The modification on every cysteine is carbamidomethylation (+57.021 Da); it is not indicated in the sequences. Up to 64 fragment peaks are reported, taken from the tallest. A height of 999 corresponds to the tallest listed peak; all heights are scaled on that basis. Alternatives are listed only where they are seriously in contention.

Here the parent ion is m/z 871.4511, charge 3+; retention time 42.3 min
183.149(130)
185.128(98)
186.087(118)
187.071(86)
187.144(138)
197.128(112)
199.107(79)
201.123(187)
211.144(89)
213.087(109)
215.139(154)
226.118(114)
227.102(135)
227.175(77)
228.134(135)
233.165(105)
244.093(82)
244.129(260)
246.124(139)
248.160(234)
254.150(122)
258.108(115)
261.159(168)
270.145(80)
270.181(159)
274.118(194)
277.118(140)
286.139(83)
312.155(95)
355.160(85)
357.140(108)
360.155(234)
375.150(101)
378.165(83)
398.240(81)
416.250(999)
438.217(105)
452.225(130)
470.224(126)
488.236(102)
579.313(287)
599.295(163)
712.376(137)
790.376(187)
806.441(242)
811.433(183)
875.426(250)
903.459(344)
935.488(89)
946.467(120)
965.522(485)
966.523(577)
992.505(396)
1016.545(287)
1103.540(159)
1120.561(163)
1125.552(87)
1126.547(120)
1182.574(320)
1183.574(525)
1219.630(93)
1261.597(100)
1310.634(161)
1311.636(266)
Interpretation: ITDKTCAILFETVQGEGGIYPATK
Match probability: 99%
Modified residues: only the fixed ones | Chemical formula: C116H186N28O38S | Calculated mass: 2611.3204 Da | Precursor mass error: +4.3 ppm | Matched intensity: 40% | Cleavages seen: 12 of 23 | Taxon: Roseburia intestinalis | Measured neutral mass: 2611.331 Da
Interpreted peaks: y2 +TK at 248.160; y4 +PA at 416.250; y5 +Y at 579.313; y8 +GGI at 806.441; y9 +E at 935.488; y10 +G at 992.505; y11 +Q at 1120.561; y12 +V at 1219.630; b2 +IT at 215.139; b7 at 790.376; b8 +I at 903.459; b9 +L at 1016.545; y4-H2O at 398.240; y11-NH3 at 1103.540; b2-H2O at 197.128; b3-H2O at 312.155; a2 at 187.144; internal GGI at 228.134; internal GEG at 244.093; internal PAT at 270.145; internal FET-H2O at 360.155; internal FET at 378.165

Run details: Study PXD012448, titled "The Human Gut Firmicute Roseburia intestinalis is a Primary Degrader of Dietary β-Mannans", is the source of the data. The sample derives from Roseburia intestinalis L1-82. Experimental condition: strain: L1-82; genome: PRJNA30005; medium: YCFA with 0.5% glucose; time: mid-exponential phase. Digestion: trypsin. MS/MS on Q Exactive, fragmentation by HCD.